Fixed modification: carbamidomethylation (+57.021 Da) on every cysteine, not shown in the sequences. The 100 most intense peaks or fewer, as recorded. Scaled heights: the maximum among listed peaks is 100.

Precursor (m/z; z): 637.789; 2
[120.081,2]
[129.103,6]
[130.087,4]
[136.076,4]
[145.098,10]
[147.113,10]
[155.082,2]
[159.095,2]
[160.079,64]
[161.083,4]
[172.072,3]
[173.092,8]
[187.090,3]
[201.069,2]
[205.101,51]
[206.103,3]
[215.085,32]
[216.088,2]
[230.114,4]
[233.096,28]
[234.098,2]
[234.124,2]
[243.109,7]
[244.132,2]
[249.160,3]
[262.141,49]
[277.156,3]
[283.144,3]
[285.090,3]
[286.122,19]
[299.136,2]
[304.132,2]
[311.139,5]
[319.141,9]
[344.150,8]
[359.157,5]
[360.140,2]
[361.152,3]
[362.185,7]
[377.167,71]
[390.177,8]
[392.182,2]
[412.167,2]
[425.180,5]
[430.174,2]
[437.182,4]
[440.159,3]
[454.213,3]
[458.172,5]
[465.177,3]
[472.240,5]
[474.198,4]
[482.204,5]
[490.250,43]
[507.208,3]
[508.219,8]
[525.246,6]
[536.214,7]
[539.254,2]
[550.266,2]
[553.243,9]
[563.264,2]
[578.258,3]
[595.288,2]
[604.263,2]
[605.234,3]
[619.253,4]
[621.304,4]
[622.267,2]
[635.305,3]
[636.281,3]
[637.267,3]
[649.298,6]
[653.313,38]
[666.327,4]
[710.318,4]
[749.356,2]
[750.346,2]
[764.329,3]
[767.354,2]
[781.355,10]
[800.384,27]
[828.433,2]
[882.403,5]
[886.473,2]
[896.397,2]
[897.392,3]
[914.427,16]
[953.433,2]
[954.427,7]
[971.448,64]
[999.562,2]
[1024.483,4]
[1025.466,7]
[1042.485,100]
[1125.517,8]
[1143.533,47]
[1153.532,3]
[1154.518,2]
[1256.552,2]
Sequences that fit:
1. MTAGNFYLN[Deamidated]DK, probability 70%
2. MTAGNFYIN[Deamidated]DK, probability 30%
Observed mass: 1273.563 Da
Peaks accounted for under the best match: 1042.485 is y9+; 377.167 is y3+; 971.448 is y8+; 205.101 is a2+; 262.141 is y2+; 1143.533 is y10+; 490.250 is y4+; 653.313 is y5+; 215.085 is b2-H2O+; 233.096 is b2+; 800.384 is y6+; 286.122 is b3-H2O+; 914.427 is y7+; 145.098 is int. TA-CO; 147.113 is y1+; 319.141 is int. GNF; 390.177 is int. AGNF; 1125.517 is y10-H2O+; 173.092 is int. TA; 954.427 is y8-NH3+; 1025.466 is y9-NH3+; 243.109 is int. AGN; 129.103 is y1-H2O+; 458.172 is b5-NH3+; 425.180 is int. NFY; 472.240 is y4-H2O+; 482.204 is int. GNFY; 311.139 is int. FY; 359.157 is y3-H2O+; 230.114 is int. TAG; 1024.483 is y9-H2O+; 136.076 is immonium Y; 130.087 is y1-NH3+; 635.305 is y5-H2O+; 249.160 is int. YL-CO; 206.103 is a2+ 13C; 507.208 is int. YLN[Deamidated]D; 172.072 is int. GN; 283.144 is int. FY-CO; 605.234 is b6-NH3+; 277.156 is int. YL; 361.152 is b4+; 897.392 is y7-NH3+; 622.267 is b6+; 244.132 is y2-H2O+; 539.254 is int. FYLN[Deamidated]; 120.081 is immonium F; 953.433 is y8-H2O+; 360.140 is y3-NH3+; 216.088 is b2-H2O+ 13C; 304.132 is b3+; 392.182 is y6-NH3++; 155.082 is int. TA-H2O; 234.098 is b2+ 13C; 563.264 is y10-H2O++

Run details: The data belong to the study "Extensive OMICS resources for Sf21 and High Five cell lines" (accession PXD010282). Organisms in this study: Spodoptera frugiperda and Trichoplusia ni. Experimental condition: strain: High Five; material: cells; extract: tryptic peptides, high pH reversed-phase prefractionated; method: MaxQuant Andromeda peak list, HCD FTMS. Proteins were subjected to digestion with trypsin. Fragment m/z values are singly charged equivalents where a charge could be assigned, and as recorded otherwise.